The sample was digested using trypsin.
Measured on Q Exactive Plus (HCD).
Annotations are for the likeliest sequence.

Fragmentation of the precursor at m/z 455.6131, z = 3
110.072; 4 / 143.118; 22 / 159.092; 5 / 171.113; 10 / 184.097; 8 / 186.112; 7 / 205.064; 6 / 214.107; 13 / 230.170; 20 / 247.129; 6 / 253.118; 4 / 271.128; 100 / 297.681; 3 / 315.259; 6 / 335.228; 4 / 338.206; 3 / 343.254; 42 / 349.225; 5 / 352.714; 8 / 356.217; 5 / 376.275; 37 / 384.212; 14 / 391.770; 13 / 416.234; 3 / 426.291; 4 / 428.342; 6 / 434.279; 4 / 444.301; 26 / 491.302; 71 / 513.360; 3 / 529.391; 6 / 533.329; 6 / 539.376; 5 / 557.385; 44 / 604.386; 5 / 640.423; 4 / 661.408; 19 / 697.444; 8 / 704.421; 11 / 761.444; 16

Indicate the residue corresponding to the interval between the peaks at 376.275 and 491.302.
The interval measures 115.027 and matches aspartate (D), residue mass 115.027.

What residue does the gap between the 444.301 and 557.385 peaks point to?
A difference of 113.084 is observed; it matches leucine or isoleucine (L/I), residue mass 113.084.

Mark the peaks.
y1 +K[TMT6plex] 376.275; y2 +D 491.302; y3 +I 604.386; y4 +G 661.408; b1 +[TMT6plex]-L 343.254; b2 +T 444.301; b3 +I 557.385; b4 +M[Oxidation] 704.421; b5 +G 761.444; b2-H2O 426.291; b3-H2O 539.376; b4-CH4SO 640.423; b5-CH4SO 697.444; a1 315.259; a3 529.391; parent-CH4SO+++ 434.279; int GI-CO 143.118; int GI 171.113; int M[Oxidation]G 205.064; cleaved tag 230.170

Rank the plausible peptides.
[TMT6plex]-LTIM[Oxidation]GIDK[TMT6plex] (prob. 99%)

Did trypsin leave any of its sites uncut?
Zero missed sites.

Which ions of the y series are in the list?
y1, y2, y3 and y4.